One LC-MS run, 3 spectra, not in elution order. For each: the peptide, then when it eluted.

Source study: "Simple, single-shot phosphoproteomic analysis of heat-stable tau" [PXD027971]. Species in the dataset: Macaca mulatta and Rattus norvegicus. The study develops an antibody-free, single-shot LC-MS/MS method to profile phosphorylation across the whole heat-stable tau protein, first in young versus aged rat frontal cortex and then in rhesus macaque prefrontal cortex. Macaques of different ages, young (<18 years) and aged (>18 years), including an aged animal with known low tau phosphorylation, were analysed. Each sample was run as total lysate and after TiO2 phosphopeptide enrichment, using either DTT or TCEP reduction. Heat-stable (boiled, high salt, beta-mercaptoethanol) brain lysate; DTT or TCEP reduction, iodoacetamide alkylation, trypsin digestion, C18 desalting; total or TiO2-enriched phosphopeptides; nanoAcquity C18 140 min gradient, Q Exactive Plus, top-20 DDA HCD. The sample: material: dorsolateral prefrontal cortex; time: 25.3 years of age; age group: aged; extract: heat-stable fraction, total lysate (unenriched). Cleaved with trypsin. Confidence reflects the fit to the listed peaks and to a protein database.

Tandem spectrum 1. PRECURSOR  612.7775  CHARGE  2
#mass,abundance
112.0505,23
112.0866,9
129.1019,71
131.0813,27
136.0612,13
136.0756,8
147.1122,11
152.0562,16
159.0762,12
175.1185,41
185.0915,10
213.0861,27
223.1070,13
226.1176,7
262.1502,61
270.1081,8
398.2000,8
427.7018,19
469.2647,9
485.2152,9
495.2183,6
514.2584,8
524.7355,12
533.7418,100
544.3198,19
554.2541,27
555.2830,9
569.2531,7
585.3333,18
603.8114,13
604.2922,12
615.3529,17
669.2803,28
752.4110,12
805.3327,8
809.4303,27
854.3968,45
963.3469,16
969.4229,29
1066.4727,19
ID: SAPN[+0.9840]GKDYESR
Confidence: 99%
Ions assigned: y9^2+ (533.74); y2 (262.15); y7 (854.40); y1 (175.12); y8 (969.42); y5 (669.28); y4 (554.25); PN[+0.9840] internal (213.09); a2 (131.08); y7^2+ (427.70); y9 (1066.47); b2 (159.08); y9-H2O^2+ (524.74); PN[+0.9840]-CO internal (185.09); Imm-R-NH3 (112.09); y8^2+ (485.22); PN[+0.9840]GK internal (398.20); PN[+0.9840]G internal (270.11); Imm-Y (136.08)
Eluted at 32.2 min

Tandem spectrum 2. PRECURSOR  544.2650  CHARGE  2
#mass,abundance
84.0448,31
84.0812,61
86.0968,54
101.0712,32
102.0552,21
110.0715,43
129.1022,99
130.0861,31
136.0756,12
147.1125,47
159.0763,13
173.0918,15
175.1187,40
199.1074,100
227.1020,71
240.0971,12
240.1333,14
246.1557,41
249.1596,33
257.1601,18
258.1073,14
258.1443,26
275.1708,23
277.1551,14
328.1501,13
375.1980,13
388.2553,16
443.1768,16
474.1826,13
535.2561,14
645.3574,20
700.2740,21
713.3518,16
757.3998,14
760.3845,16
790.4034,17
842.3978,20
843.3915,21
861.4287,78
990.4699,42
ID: PETDEQLQK
Confidence: 99%
Ions assigned: a2 (199.11); y1-H2O (129.10); y7 (861.43); b2 (227.10); Imm-K-NH3 (84.08); Imm-L/I (86.10); y1 (147.11); y8 (990.47); Imm-Q (101.07); y1-NH3 (130.09); Imm-E-H2O (84.04); y2-NH3 (258.14); y2 (275.17); Imm-E (102.06); b6 (700.27); y5 (645.36); y2-H2O (257.16); b4 (443.18); y6 (760.38); y3 (388.26); prec-H2O^2+ (535.26); EQ internal (258.11); b3 (328.15); TDEQ internal (474.18); EQ-H2O internal (240.10)
Eluted at 31.5 min

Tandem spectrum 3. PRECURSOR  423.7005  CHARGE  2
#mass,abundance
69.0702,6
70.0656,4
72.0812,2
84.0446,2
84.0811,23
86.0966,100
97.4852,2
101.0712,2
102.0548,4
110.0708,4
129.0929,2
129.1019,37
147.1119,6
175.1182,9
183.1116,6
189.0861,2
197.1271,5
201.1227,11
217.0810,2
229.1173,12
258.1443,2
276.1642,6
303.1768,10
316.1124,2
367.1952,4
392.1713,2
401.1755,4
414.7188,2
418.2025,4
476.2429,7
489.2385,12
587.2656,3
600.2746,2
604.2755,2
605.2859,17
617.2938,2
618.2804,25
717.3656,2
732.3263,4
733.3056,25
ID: IDEAN[+0.9840]QR
Confidence: 95%
Other candidates: IDEANQ[+0.9840]R - 5%
Ions assigned (best match): Imm-L/I (86.10); y5 (618.28); y6 (733.31); y4 (489.24); b2 (229.12); a2 (201.12); y2 (303.18); y1 (175.12); y3-NH3 (401.18); y3 (418.20); Imm-E (102.05); y5-H2O (600.27); Imm-E-H2O (84.04); DEA internal (316.11); Imm-Q (101.07)
Eluted at 21.6 min